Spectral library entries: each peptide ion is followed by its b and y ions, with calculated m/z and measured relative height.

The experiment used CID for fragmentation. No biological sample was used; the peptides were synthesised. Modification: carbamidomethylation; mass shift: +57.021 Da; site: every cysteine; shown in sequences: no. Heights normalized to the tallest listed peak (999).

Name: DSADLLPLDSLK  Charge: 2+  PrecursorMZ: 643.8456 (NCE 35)
203.066 10 b2
260.197 10 y2
274.103 20 b3
347.229 20 y3
389.130 80 b4
462.256 40 y4
502.214 340 b5
542.816 60 y10++
575.340 10 y5
615.298 999 b6
672.393 909 y6
712.351 10 b7
785.477 599 y7
825.435 30 b8
898.561 160 y8
940.462 20 b9
1013.588 100 y9
1027.494 10 b10
1084.625 30 y10
1140.578 20 b11

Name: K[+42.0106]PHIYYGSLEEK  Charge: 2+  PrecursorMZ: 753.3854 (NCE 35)
268.166 30 b2
276.155 20 y2
405.224 20 b3
518.309 20 b4
619.806 999 y10++
662.336 30 y6
668.333 30 y11++
681.372 10 b5
825.399 40 y7
844.435 10 b6
988.489 270 b8
1101.573 90 b9
1230.615 50 b10
1238.605 120 y10
1359.658 30 b11

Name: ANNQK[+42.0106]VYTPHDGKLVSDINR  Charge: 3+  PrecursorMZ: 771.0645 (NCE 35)
299.651 10 b5++
300.130 20 b3
402.246 90 y3
428.189 40 b4
472.780 10 y8++
501.291 90 y9++
517.273 30 y4
558.804 50 y10++
598.294 120 b5
604.305 140 y5
627.333 160 y11++
655.810 30 b11++
675.860 509 y12++
684.321 20 b12++
697.363 180 b6
703.373 220 y6
726.384 599 y13++
748.368 70 b13++
804.910 70 b14++
807.915 999 y14++
816.457 130 y7
854.444 70 b15++
857.450 839 y15++
860.426 70 b7
897.960 20 b16++
942.502 599 y16++
944.552 90 y8
955.474 100 b17++
961.474 60 b8
1001.574 90 y9
1006.532 210 y17++
1012.016 30 b18++
1063.553 180 y18++
1069.037 20 b19++
1116.601 30 y10
1195.585 20 b10
1253.660 10 y11
1310.612 60 b11
1350.712 10 y12

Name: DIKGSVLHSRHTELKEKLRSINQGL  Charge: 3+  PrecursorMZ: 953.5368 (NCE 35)
414.235 39 b4
469.259 20 b9++
501.267 39 b5
600.335 39 b6
666.363 20 b12++
699.925 137 y12++
713.419 59 b7
730.884 157 b13++
764.446 39 y13++
787.442 333 y7
814.970 176 y14++
850.478 98 b8
851.473 431 b15++
883.500 78 y15++
900.526 294 y8
915.995 999 b16++
937.510 59 b9
980.042 157 b17++
1005.066 215 y17++
1028.621 274 y9
1036.584 157 b18++
1073.596 372 y18++
1093.611 98 b10
1114.635 98 b19++
1130.138 353 y19++
1157.664 392 y10
1179.672 137 y20++
1214.693 215 b21++
1223.188 176 y21++
1230.670 39 b11
1251.699 842 y22++
1271.714 176 b22++
1285.759 137 y11
1315.746 176 y23++
1335.744 20 b23++
1398.843 98 y12
1460.760 59 b13

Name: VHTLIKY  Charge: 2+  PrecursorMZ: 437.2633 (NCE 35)
182.081 420 y1
237.135 819 b2
310.176 220 y2
319.200 10 y5++
338.182 180 b3
346.726 110 b6++
387.729 559 y6++
423.260 100 y3
451.266 110 b4
536.344 190 y4
564.350 729 b5
637.392 999 y5
692.445 270 b6
774.451 30 y6

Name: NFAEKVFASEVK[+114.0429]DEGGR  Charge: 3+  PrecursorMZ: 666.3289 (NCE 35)
232.140 20 y2
262.119 150 b2
267.119 10 y5++
289.162 90 y3
333.156 60 b3
345.184 20 b6++
388.188 130 y6++
418.204 270 y4
418.719 120 b7++
437.723 200 y7++
454.237 60 b8++
462.198 90 b4
497.753 50 b9++
502.244 100 y8++
533.231 490 y5
545.760 250 y9++
562.275 70 b10++
581.278 180 y10++
590.293 130 b5
611.809 160 b11++
654.813 470 y11++
689.362 80 b6
704.347 160 y12++
732.878 150 b12++
768.394 220 y13++
775.369 420 y6
790.391 749 b13++
832.916 320 y14++
836.430 370 b7
854.912 40 b14++
868.434 959 y15++
874.438 999 y7
883.423 80 b15++
907.467 140 b8
911.934 80 b16++
941.968 60 y16++
994.499 60 b9
1003.480 70 y8
1090.512 80 y9
1123.542 80 b10
1161.549 10 y10
1222.610 70 b11
1308.618 10 y11

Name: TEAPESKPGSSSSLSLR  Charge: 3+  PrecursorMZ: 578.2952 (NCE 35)
231.098 220 b2
302.135 160 b3
375.235 10 y3
488.319 10 y4
495.764 30 y10++
559.812 30 y11++
603.328 40 y12++
667.849 40 y13++
716.376 999 y14++
743.357 40 b7
751.894 689 y15++
816.415 10 y16++
990.521 20 y10

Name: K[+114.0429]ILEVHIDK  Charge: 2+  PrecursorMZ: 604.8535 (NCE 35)
262.140 140 y2
299.682 10 b4++
356.229 220 b2
375.224 130 y3
417.745 30 b6++
469.313 230 b3
474.287 20 b7++
483.785 10 y8++
512.283 270 y4
531.801 160 b8++
598.356 60 b4
611.351 110 y5
697.424 180 b5
740.394 300 y6
834.483 140 b6
853.478 999 y7
947.567 230 b7
966.562 60 y8
1062.594 110 b8

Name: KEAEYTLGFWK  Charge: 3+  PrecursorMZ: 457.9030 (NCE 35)
240.634 10 y3++
258.145 40 b2
269.145 50 y4++
311.148 10 b5++
325.687 230 y5++
329.182 10 b3
333.192 20 y2
361.671 240 b6++
376.211 80 y6++
418.213 360 b7++
446.724 360 b8++
480.261 120 y3
520.258 40 b9++
537.282 999 y4
613.298 50 b10++
621.288 110 b5
622.303 30 y10++
650.366 190 y5
722.336 250 b6
751.414 20 y6
835.420 20 b7

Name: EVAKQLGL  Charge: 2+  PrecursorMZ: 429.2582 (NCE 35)
132.102 143 y1
189.123 999 y2
214.629 14 b4++
229.118 114 b2
300.155 14 b3
302.207 171 y3
315.203 228 y6++
363.711 14 b7++
364.737 14 y7++
558.361 400 y5
629.398 471 y6
669.393 43 b6
726.414 43 b7

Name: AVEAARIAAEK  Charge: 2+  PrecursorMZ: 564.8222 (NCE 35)
171.113 60 b2
266.160 20 y5++
276.155 120 y2
300.155 90 b3
347.193 190 y3
356.211 20 b7++
371.193 60 b4
379.730 20 y7++
391.730 50 b8++
415.248 250 y8++
418.230 200 y4
427.248 30 b9++
442.230 90 b5
479.769 889 y9++
491.769 90 b10++
529.304 410 y10++
531.314 350 y5
598.331 120 b6
687.415 160 y6
711.415 210 b7
758.452 300 y7
782.452 609 b8
829.489 320 y8
853.489 569 b9
958.532 509 y9
982.532 999 b10